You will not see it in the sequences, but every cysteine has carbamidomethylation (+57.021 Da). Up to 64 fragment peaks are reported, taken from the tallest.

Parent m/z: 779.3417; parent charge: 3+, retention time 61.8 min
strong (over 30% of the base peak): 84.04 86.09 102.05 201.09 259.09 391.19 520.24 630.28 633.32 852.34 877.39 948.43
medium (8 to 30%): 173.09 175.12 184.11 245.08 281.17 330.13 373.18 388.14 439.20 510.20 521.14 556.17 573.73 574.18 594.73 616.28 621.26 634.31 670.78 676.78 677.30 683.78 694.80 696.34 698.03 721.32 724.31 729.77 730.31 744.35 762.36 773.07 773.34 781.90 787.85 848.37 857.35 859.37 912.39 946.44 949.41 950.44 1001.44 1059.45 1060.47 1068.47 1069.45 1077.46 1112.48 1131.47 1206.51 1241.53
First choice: EADEIRSEAEEEADELESER (confidence 0.99)
PTMs: none
Theoretical neutral mass: 2334.9935 Da
Cleavages seen: 12 of 19
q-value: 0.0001
Organism: Haloferax mediterranei
Order not shown by the fragments: E1-A2, D3-E4, I5-A9, S18-E19
Ion assignments: 175.12 y1 +R, 391.19 y3 +SE, 520.24 y4 +E, 633.32 y5 +L, 762.36 y6 +E, 877.39 y7 +D, 439.20 y7(2+), 948.43 y8 +A, 1077.46 y9 +E, 1206.51 y10 +E, 946.44 y16(2+), 1068.47 y18(2+) +DE, 201.09 b2 +EA, 1001.44 b9, 630.28 b11(2+) +EE, 694.80 b12(2+) +E, 730.31 b13(2+) +A, 852.34 b15(2+) +DE, 373.18 y3-H2O, 744.35 y6-H2O, 859.37 y7-H2O, 1059.45 y9-H2O, 696.34 b6-H2O, 912.39 b8-H2O, 1112.48 b10-H2O, 1241.53 b11-H2O, 621.26 b11-H2O(2+), 721.32 b13-H2O(2+), 102.05 a1, 173.09 a2, 773.34 precursor-H2O(3+), 245.08 int. DE, 259.09 int. EE, 330.13 int. EAE, 388.14 int. EEE, 84.04 imm. E-H2O, 86.09 imm. L/I

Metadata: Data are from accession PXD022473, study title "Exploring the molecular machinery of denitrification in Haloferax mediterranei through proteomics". Species: Haloferax mediterranei ATCC 33500. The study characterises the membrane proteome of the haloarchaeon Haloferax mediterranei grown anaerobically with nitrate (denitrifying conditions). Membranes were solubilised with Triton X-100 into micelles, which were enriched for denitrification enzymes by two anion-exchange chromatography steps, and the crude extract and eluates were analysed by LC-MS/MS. Experimental condition: strain: R-4 (ATCC 33500); material: membrane fraction (detergent micelles); genotype: wild type; treatment: anaerobic with 50 mM nitrate (denitrifying); time: 6 days anaerobic incubation; medium: 20% salt water with 0.5% yeast extract; extract: Triton X-100 solubilised membrane proteins; method: reversed-phase peptide LC, positive ESI QTOF, Auto MS/MS. The sample was digested using trypsin. MS2 fragmentation method: CID.